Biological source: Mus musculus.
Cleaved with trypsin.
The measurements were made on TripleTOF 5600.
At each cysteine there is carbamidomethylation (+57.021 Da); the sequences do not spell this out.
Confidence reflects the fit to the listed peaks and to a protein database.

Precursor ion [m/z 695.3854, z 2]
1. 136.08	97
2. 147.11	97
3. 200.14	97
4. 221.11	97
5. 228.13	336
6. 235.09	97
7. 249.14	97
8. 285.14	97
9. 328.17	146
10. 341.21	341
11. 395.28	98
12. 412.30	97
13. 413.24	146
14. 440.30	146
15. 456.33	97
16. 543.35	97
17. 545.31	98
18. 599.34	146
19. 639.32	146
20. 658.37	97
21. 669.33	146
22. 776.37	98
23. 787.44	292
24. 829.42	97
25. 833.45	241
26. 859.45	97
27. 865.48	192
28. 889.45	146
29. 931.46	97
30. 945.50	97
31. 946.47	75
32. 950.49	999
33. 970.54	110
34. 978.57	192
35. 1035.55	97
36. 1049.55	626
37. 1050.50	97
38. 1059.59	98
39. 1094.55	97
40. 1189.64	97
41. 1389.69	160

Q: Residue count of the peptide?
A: It has 13 residues.

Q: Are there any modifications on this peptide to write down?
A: No, nothing to report.

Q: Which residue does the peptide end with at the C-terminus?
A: Lysine, written K.

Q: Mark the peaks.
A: 147.11 = y1, 456.33 = y4, 543.35 = y5, 658.37 = y6, 950.49 = y8, 1049.55 = y9, 228.13 = b3, 341.21 = b4, 829.42 = b8-H2O, 136.08 = Y immonium

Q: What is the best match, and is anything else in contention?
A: GGLIVYEDSPLVK (prob. 0.99)

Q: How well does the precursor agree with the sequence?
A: Against the calculated m/z of 695.3848, the error is +0.8 ppm.